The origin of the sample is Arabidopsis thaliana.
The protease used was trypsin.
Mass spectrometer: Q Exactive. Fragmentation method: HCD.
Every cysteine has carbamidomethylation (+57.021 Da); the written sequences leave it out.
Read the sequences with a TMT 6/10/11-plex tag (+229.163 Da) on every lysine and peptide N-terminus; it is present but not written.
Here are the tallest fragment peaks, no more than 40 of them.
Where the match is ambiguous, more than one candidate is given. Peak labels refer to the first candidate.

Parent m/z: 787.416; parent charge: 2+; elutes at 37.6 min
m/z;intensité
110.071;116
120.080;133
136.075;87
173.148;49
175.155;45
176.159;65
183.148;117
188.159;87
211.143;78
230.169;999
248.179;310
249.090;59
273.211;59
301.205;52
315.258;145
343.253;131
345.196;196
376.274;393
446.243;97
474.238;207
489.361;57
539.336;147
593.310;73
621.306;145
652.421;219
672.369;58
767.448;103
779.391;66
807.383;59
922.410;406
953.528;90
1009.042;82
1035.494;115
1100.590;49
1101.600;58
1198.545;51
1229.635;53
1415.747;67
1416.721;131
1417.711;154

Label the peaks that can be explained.
376.274  y1
539.336  y2
652.421  y3
767.448  y4
953.528  y5
1100.590  y6
1229.635  y7
345.196  b1
474.238  b2
621.306  b3
807.383  b4
922.410  b5
1035.494  b6
446.243  a2
593.310  a3
779.391  a4
120.080  imm F
136.075  imm Y
230.169  cleaved tag
1101.600  y6 iso1

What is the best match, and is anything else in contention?
DEFWDLYK
Match probability: 0.99
Other candidates: none

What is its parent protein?
(thale cress) hypothetical protein (AT9943_LOCUS9299, A0A7G2EFV0), residues 250 to 257; number of other genes with the same peptide: 1.